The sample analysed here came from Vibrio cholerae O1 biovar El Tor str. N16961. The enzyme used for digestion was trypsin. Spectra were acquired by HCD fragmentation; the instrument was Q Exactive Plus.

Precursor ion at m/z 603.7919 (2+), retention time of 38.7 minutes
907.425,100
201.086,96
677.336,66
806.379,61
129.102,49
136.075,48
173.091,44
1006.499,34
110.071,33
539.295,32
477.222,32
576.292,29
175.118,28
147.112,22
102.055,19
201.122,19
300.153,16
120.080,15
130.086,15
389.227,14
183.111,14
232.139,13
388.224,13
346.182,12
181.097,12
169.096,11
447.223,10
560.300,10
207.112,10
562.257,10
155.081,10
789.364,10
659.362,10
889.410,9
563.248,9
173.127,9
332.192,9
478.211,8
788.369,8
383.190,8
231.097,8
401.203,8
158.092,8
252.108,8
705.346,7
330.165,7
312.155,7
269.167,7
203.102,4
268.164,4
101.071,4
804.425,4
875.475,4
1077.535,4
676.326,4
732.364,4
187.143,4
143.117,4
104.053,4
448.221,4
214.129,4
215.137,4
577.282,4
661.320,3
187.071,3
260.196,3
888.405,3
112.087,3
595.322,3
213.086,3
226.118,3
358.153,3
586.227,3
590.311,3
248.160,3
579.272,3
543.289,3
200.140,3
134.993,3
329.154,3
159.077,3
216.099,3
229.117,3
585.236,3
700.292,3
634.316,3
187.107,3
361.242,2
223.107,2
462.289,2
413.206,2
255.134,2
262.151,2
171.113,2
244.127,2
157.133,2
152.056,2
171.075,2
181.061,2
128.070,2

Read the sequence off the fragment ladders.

The precursor's neutral mass is 1205.569 Da, given m/z 603.7919 and charge 2+.

Starting from water plus a proton (19.018), the y series reads from the C-terminus:
y1 175.118: +156.100 = R
y2 232.139: +57.021 = G
y3 346.182: +114.043 = N
y4 477.222: +131.040 = M
y5 576.292: +99.070 = V
y6 677.336: +101.044 = T
y7 806.379: +129.043 = E
y8 907.425: +101.046 = T
y9 1006.499: +99.074 = V
Last y ion to MH+: 200.08 = maybe A + E, or C + P; order not shown

b series, N-terminal end first, starting from the mass of a proton (1.007):
b2 201.086: +200.079 = maybe A + E, or C + P; order not shown
b3 300.153: +99.067 = V
b4 401.203: +101.050 = T

Result: [gap 200.079]VTETVMNGR, incomplete where a mass is shown.

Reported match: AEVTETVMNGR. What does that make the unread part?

200.079 = AE (calculated 200.080)
Its calculated mass is 1205.571 Da, and the precursor gives 1205.569.

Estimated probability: 0.99
Identified fragments: {"102.055": "immonium E", "104.053": "immonium M", "112.087": "immonium R-NH3", "158.092": "y(1)-NH3", "173.091": "a(2)", "173.127": "internal VT-CO", "175.118": "y(1)", "183.111": "internal VT-H2O", "201.086": "b(2)", "201.122": "internal VT", "203.102": "internal TE-CO", "213.086": "internal TE-H2O", "214.129": "y(2)-H2O", "229.117": "internal EV", "231.097": "internal TE", "232.139": "y(2)", "300.153": "b(3)", "329.154": "y(3)-NH3", "330.165": "y(6)-H2O++", "346.182": "y(3)", "383.190": "b(4)-H2O", "401.203": "b(4)", "477.222": "y(4)", "576.292": "y(5)", "677.336": "y(6)", "788.369": "y(7)-H2O", "806.379": "y(7)", "889.410": "y(8)-H2O", "907.425": "y(8)", "1006.499": "y(9)"}